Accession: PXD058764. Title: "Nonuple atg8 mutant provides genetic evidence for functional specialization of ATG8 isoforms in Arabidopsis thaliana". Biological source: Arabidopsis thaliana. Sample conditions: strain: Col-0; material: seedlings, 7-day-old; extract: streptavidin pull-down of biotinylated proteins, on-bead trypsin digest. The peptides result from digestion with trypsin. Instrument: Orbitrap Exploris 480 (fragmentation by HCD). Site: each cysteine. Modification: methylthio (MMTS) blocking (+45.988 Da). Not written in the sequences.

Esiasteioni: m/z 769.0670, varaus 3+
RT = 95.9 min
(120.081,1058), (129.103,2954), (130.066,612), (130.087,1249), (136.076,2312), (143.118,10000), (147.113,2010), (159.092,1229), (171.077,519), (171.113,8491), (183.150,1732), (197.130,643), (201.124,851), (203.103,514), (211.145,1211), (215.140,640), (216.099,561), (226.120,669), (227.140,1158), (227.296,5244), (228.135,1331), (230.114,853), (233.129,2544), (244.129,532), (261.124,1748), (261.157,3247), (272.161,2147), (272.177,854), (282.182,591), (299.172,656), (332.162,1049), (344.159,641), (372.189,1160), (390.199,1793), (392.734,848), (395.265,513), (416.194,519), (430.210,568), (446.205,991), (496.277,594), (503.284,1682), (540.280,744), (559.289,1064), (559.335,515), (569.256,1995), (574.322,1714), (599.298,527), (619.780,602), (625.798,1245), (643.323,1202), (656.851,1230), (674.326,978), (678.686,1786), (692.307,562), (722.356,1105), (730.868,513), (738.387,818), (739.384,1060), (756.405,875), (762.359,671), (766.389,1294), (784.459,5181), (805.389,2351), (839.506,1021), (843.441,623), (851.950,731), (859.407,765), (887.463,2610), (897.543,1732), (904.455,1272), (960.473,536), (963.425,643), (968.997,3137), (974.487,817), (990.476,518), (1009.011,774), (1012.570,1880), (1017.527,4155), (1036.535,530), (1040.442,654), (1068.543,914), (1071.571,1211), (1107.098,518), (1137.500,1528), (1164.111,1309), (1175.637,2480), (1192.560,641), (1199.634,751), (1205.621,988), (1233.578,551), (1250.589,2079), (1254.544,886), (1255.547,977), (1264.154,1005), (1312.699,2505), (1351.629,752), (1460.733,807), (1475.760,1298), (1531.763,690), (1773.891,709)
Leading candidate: GITPYANLYHYDLPLALENK
Chance of being right: 99%
Also possible: n/a
PTMs: none; Chemical formula: C108H161N25O31; Calculated mass: 2304.1790 Da; Error: +0.1 ppm; Share of listed intensity explained: 61%; Measured neutral mass: 2304.179 Da
Fragment ions: y(1)-H2O at 129.103; y(1)-NH3 at 130.087; immonium Y at 136.076; a(2) at 143.118; y(1) at 147.113; b(2) at 171.113; internal LP-CO at 183.150; internal IT-H2O at 197.130; internal LP at 211.145; internal IT at 215.140; internal NL at 228.135; internal PY-CO at 233.129; y(2)-NH3 at 244.129; internal PY at 261.124; y(2) at 261.157; b(3) at 272.161; internal PLA at 282.182; internal ANL at 299.172; internal PYA at 332.162; y(3)-H2O at 372.189; y(3) at 390.199; y(7)^2 at 392.734; internal LPLA at 395.265; internal PYAN at 446.205; y(4) at 503.284; internal PYANL at 559.289; y(5) at 574.322; y(11)^2 at 656.851; y(17)^3 at 678.686; internal PYANLY at 722.356; y(12)^2 at 738.387; y(7) at 784.459; y(14)-NH3^2 at 843.441; y(14)^2 at 851.950; y(15)^2 at 887.463; y(8) at 897.543; y(16)^2 at 968.997; y(17)-NH3^2 at 1009.011; y(9) at 1012.570; y(17)^2 at 1017.527; y(10) at 1175.637; y(11) at 1312.699; y(12) at 1475.760